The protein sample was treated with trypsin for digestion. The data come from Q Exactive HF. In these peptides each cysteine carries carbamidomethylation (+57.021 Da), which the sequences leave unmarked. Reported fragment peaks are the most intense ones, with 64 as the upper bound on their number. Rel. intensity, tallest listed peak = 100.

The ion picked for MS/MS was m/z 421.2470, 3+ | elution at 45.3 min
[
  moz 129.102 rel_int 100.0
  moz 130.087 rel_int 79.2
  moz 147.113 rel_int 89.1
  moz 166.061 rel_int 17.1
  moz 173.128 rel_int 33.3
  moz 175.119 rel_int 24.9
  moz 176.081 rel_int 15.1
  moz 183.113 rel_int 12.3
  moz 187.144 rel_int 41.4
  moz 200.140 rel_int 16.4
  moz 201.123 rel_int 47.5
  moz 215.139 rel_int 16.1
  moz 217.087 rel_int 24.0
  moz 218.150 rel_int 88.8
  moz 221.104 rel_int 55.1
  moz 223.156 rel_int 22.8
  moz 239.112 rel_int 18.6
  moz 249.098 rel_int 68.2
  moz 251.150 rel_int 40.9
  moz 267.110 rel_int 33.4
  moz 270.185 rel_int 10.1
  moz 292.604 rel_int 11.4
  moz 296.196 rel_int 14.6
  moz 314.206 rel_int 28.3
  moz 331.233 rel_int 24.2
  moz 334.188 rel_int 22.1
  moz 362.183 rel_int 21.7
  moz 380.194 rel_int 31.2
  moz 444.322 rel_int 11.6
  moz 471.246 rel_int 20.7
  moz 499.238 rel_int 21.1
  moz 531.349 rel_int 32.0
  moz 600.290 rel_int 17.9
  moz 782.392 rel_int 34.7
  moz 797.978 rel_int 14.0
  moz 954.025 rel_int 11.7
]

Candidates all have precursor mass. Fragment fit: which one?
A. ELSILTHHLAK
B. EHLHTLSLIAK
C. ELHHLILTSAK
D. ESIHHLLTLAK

B
The b and y ion matches total 3 for A, 7 for B, 3 for C and 3 for D.

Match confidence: very high, 99%
Labelled peaks: 129.102 [y1-H2O] | 130.087 [y1-NH3] | 147.113 [y1] | 187.144 [TL-CO internal] | 200.140 [y2-H2O] | 201.123 [y2-NH3] | 215.139 [TL internal] | 218.150 [y2] | 223.156 [HL-CO internal] | 239.112 [a2] | 249.098 [b2-H2O] | 251.150 [HL internal] | 267.110 [b2] | 314.206 [y3-NH3] | 331.233 [y3] | 362.183 [b3-H2O] | 380.194 [b3] | 444.322 [y4] | 499.238 [b4-H2O] | 531.349 [y5] | 600.290 [b5-H2O]